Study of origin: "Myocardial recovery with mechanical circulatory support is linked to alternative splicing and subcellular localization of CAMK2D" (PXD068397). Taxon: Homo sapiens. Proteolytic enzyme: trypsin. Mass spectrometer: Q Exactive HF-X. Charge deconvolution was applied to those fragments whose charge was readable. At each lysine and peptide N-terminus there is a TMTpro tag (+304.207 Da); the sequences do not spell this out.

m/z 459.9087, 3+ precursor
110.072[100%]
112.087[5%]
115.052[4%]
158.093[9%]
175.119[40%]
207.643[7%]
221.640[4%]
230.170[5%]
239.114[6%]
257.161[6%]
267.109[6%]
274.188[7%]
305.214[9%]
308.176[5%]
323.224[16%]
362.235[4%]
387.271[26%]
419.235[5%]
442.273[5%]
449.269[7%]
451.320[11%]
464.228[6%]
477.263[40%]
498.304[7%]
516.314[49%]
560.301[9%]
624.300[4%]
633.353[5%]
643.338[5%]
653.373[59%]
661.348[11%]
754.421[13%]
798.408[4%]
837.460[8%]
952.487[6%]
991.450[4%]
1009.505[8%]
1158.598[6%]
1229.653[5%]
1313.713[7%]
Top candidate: GDM[Oxidation]THELVR (99%)
Modifications: oxidation on M3
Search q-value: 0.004
Organism: Homo sapiens
Observed mass: 1376.704 Da
Labelled peaks:
175.119 y(1)
274.188 y(2)
387.271 y(3)
516.314 y(4)
653.373 y(5)
754.421 y(6)
362.235 b(1)
477.263 b(2)
624.300 b(3)
991.450 b(6)
158.093 y(1)-NH3
257.161 y(2)-NH3
498.304 y(4)-H2O
837.460 y(7)-CH4SO
952.487 y(8)-CH4SO
560.301 b(3)-CH4SO
661.348 b(4)-CH4SO
798.408 b(5)-CH4SO
449.269 a(2)
239.114 internal TH
267.109 internal HE
110.072 imm(H)
112.087 imm(R-NH3)
305.214 intact tag